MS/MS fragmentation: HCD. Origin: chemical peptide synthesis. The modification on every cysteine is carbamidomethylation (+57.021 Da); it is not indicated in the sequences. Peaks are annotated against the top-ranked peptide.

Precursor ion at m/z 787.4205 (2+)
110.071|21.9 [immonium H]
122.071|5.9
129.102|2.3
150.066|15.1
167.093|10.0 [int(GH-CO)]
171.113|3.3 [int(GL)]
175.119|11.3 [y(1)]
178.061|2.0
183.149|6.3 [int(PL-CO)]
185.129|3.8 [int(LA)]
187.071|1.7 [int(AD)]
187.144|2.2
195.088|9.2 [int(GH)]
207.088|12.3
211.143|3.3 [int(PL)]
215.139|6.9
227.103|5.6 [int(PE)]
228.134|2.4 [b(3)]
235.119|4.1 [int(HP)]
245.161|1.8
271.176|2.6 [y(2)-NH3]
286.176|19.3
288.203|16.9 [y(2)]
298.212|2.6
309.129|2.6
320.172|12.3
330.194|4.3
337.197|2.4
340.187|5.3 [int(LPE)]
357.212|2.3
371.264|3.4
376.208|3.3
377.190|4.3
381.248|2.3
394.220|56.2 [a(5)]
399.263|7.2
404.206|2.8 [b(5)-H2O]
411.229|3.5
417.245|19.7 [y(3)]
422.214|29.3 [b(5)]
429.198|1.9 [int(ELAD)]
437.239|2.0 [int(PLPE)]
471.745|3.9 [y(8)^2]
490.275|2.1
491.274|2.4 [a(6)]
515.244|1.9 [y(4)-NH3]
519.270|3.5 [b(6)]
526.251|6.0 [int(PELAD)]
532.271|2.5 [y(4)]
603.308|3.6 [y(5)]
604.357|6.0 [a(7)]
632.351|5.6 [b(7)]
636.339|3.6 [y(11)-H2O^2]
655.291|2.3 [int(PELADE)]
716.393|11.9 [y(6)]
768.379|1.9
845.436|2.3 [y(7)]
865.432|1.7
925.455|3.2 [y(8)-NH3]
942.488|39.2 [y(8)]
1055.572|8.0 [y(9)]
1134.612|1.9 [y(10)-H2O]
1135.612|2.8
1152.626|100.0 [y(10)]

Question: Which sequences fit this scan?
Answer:
  GGLGHPLPELADELR, 99%

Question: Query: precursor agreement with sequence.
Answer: Expected m/z 787.4203; deviation +0.3 ppm.

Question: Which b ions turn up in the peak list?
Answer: b3, b5, b6 and b7.

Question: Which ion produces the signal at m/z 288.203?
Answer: m/z 288.203 is labelled y(2), which refers to the last 2 residues (LR), charge 1+.

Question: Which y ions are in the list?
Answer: y1, y2, y3, y4, y5, y6, y7, y8, y9 and y10.